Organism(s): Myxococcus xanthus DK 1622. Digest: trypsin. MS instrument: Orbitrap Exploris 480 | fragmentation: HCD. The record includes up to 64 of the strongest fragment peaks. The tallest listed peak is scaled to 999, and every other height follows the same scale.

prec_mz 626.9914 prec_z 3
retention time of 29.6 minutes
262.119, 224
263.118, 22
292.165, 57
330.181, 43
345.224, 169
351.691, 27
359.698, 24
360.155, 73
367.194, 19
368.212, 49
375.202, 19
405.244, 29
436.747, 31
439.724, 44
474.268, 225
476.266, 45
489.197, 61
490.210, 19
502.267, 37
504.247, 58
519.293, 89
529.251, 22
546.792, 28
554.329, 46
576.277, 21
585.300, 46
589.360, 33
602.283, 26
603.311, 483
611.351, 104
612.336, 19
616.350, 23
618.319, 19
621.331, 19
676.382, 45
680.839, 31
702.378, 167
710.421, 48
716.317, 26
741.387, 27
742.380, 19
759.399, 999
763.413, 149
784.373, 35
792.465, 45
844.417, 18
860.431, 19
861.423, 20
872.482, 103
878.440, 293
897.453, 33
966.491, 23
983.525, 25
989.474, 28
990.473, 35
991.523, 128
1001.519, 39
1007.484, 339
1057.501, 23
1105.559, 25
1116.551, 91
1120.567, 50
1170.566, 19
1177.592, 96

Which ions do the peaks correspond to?
y3 +GLR (345.22), y4 +E (474.27), y5 +E (603.31), y6 +V (702.38), y6^2 (351.69), y7 +G (759.40), y8 +I (872.48), y8^2 (436.75), y9 +E (1001.52), y10 +D (1116.55), y12^2 +PF (680.84), b2 +YK (292.17), b4 +IN (519.29), b5 +P (616.35), b6 +F (763.41), b7 +D (878.44), b7^2 (439.72), b8 +E (1007.48), b8^2 (504.25), b9 +I (1120.57), b10 +G (1177.59), y5-H2O (585.30), y7-H2O (741.39), y7-NH3 (742.38), b4-NH3 (502.27), b7-H2O (860.43), b8-H2O (989.47), b15-NH3^2 (844.42), internal PFD (360.16), internal PFDE (489.20), internal PFDEI (602.28), b8-H2O+i (990.47)

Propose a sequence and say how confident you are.
* YKINPFDEIGVEEGLR (99%)
Probable second peptide in the scan: NDMRGPILC[Carbamidomethyl]LVGPPGVGK (3+, m/z 627.33): y6 (554.33), y7 (611.35), y8 (710.42), b7 (784.37)